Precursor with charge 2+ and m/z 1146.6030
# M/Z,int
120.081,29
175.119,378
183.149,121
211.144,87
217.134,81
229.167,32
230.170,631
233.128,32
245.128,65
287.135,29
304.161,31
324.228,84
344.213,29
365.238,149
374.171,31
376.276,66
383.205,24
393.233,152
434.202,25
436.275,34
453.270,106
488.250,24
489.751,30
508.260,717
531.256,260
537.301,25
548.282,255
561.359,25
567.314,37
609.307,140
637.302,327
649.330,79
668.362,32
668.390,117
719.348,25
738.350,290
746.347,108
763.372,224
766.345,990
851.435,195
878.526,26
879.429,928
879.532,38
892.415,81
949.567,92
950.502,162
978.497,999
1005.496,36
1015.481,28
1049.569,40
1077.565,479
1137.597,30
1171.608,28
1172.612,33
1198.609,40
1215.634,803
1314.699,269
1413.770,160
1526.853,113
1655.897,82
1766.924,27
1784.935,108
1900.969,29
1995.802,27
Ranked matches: {"[TMT6plex]-YDEELVVPIIENTPFER": "confident"}
PTMs: a TMT 6/10/11-plex tag on the N-terminus; Chemical formula: C102[13C]4H163N22[15N]O33; Cleavages seen: 14 of 16; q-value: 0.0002; Protein: Probable methylthioribulose-1-phosphate dehydratase (CG11134, Q9VY93); Protein positions: 145-161
Annotation:
120.081: imm(F)
175.119: y1
183.149: internal-PI-CO
211.144: internal-PI
217.134: internal-PF-CO
230.170: tag ion
245.128: internal-PF
287.135: y2-NH3
304.161: y2
324.228: internal-PII
365.238: a1
374.171: internal-PFE
393.233: b1
434.202: y3-NH3
453.270: internal-PIIE
508.260: b2
531.256: y4-NH3
548.282: y4
567.314: internal-PIIEN
609.307: a3
637.302: b3
649.330: y5
668.362: internal-PIIENT
738.350: a4
746.347: y6-NH3
763.372: y6
766.345: b4
851.435: a5
879.429: b5
892.415: y7
950.502: a6
978.497: b6
1005.496: y8
1049.569: a7
1077.565: b7
1137.597: precursor-H2O^2
1198.609: y10-NH3
1215.634: y10
1314.699: y11
1413.770: y12
1526.853: y13
1655.897: y14
1766.924: y15-H2O
1784.935: y15

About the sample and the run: Biological source: Drosophila melanogaster. Conditions of this sample: run type: fraction series; strain: w1118; material: thorax (skeletal muscle), male; mixed conditions: age 1 week and 8 weeks; fraction: 8. The sample was digested using trypsin. Run on Orbitrap Fusion, fragmented with HCD.